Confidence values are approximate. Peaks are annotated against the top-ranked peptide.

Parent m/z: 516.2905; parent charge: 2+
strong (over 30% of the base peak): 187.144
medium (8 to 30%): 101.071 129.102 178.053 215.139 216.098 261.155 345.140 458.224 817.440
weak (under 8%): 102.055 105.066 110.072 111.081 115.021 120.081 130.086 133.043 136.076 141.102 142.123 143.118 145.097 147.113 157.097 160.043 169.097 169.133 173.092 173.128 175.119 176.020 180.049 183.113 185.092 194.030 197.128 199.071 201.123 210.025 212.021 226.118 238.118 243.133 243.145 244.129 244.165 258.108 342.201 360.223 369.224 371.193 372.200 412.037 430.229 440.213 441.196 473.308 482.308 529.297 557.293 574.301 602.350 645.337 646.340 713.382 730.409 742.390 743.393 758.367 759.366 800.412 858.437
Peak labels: 147.113 = y1, 261.155 = y2, 360.223 = y3, 473.308 = y4, 602.350 = y5, 730.409 = y6, 817.440 = y7, 215.139 = b2, 430.229 = b4, 129.102 = y1-18, 130.086 = y1-17, 243.145 = y2-18, 244.129 = y2-17, 713.382 = y6-17, 800.412 = y7-17, 197.128 = b2-18, 187.144 = a2, 173.128 = internal IS-28, 183.113 = internal IS-18, 201.123 = internal IS, 216.098 = internal SQ, 243.133 = internal EL, 258.108 = internal QE, 342.201 = internal ELV, 345.140 = internal SQE, 371.193 = internal QEL, 458.224 = internal ISQE, 101.071 = imm. Q, 102.055 = imm. E
Likeliest peptide: TISQELVNK (confident)
PTMs: none
Molecular formula: C44H78N12O16
Mass error: +0.6 ppm
Observed mass: 1030.566 Da

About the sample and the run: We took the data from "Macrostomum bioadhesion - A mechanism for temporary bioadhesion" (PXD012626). The sample analysed here came from Macrostomum lignano. Conditions of this sample: strain: DV1; material: adhesive footprints. The enzyme used for digestion was trypsin. Spectra from Q Exactive, fragmentation method HCD.